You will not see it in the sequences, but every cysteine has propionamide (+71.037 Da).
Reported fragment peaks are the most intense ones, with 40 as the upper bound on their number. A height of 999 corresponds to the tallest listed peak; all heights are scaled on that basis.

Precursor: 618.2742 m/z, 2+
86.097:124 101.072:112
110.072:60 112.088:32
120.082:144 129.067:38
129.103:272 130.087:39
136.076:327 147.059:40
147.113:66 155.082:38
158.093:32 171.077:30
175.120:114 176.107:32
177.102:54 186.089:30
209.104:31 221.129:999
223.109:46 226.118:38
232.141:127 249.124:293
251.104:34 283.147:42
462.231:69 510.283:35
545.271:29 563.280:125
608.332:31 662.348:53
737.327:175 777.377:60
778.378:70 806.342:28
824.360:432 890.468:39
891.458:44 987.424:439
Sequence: TFYSCTTEGR
Confidence in the match: 99%
Lower-ranked matches: -
Mods: only the fixed ones; Calculated monoisotopic mass: 1234.5288 Da; Precursor error: +4.1 ppm; Matched intensity: 71%; Bonds covered: 7 of 9; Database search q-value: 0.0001; Neutral mass: 1234.534 Da; Stretches of unproven order: T1-F2, T7-E8
Peak labels: a2 at 221.129 | y8 at 987.424 | y7 at 824.360 | imm(Y) at 136.076 | b2 at 249.124 | y6 at 737.327 | imm(F) at 120.082 | y2 at 232.141 | y5 at 563.280 | y1 at 175.120 | y4 at 462.231 | int. YS-CO at 223.109 | int. YS at 251.104 | y1-NH3 at 158.093 | imm(R-NH3) at 112.088 | y5-H2O at 545.271 | y7-H2O at 806.342

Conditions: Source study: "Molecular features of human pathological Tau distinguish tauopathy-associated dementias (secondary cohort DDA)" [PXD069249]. The sample originates from Homo sapiens. Proteins were cut into peptides with trypsin. Instrument: Q Exactive HF, HCD.